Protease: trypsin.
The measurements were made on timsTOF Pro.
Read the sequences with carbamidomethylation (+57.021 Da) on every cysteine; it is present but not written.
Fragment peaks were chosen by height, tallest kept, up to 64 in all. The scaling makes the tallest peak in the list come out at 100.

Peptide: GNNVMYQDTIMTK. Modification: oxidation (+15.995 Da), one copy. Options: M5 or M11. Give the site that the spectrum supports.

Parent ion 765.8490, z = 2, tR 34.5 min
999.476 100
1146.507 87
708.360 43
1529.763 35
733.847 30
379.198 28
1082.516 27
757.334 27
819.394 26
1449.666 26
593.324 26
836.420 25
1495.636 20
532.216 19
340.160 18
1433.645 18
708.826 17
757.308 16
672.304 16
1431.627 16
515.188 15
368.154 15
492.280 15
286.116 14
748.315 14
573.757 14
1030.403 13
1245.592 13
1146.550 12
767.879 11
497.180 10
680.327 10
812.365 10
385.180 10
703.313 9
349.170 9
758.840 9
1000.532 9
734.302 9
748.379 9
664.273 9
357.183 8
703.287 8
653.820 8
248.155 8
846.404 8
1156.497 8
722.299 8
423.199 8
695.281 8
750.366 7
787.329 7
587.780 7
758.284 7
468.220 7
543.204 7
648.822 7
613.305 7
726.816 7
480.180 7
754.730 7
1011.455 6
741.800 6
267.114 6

Site assignment: M5 (GNNVM(+15.99)YQDTIMTK). On the basis of y3 at 379.198, y6 at 708.360 and y8 at 999.476, the site that fits is M5, not M11.

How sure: very high
Annotated peaks:
m/z 286.116: b3
m/z 357.183: a4
m/z 368.154: b4-17
m/z 379.198: y3
m/z 385.180: b4
m/z 468.220: b5-64
m/z 492.280: y4
m/z 515.188: b5-17
m/z 532.216: b5
m/z 573.757: y9(2+)
m/z 593.324: y5
m/z 680.327: y11(2+)
m/z 695.281: b6
m/z 708.360: y6
m/z 733.847: precursor-64(2+)
m/z 757.334: precursor-17(2+)
m/z 819.394: y7-17
m/z 836.420: y7
m/z 999.476: y8
m/z 1082.516: y9-64
m/z 1146.507: y9
m/z 1245.592: y10